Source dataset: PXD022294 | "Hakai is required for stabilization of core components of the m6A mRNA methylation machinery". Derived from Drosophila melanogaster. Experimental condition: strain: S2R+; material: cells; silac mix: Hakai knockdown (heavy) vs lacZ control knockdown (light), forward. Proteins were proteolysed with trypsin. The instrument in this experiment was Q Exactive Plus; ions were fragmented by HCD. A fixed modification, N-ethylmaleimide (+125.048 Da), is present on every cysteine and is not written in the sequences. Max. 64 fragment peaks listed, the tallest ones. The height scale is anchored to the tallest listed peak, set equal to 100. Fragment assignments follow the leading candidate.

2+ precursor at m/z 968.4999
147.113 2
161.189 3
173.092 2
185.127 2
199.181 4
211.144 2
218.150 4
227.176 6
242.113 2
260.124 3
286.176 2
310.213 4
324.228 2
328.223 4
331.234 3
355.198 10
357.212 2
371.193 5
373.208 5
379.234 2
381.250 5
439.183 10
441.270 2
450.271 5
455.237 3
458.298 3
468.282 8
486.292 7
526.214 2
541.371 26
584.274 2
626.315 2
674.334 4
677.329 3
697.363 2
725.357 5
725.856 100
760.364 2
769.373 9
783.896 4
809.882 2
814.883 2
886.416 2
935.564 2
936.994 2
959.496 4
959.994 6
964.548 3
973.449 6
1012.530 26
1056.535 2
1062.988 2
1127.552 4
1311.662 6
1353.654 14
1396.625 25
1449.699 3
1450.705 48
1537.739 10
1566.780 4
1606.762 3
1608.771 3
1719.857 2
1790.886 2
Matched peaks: 173.092 [int. TA]; 185.127 [y1]; 199.181 [a2]; 227.176 [b2]; 242.113 [int. TAS-H2O]; 260.124 [int. TAS]; 286.176 [y2]; 310.213 [b3-H2O]; 328.223 [b3]; 357.212 [y3]; 373.208 [int. LTAS]; 381.250 [b4-H2O]; 439.183 [int. PPED]; 458.298 [a5]; 468.282 [b5-H2O]; 486.292 [b5]; 674.334 [y6]; 677.329 [y12^2+]; 725.856 [y13^2+]; 760.364 [y14-H2O^2+]; 769.373 [y14^2+]; 959.496 [precursor-H2O^2+]; 959.994 [precursor-NH3^2+]; 1012.530 [y9]; 1127.552 [y10]; 1353.654 [y12]; 1450.705 [y13]; 1537.739 [y14]; 1608.771 [y15]
Best candidate: LLTASPPEDPQLSTEATR[Label:13C(6)15N(4)] (prob. 0.99)
Modified residues: a heavy SILAC label on R18 | Formula: C76[13C]6H136N18[15N]4O31 | From protein: Dynactin subunit 4 (DCTN4-p62, Q7K130) | Residues: 354-371 | Protein's organism: Drosophila melanogaster | Order not fixed by the main ion series: P7-E8, P10-L12, S13-E15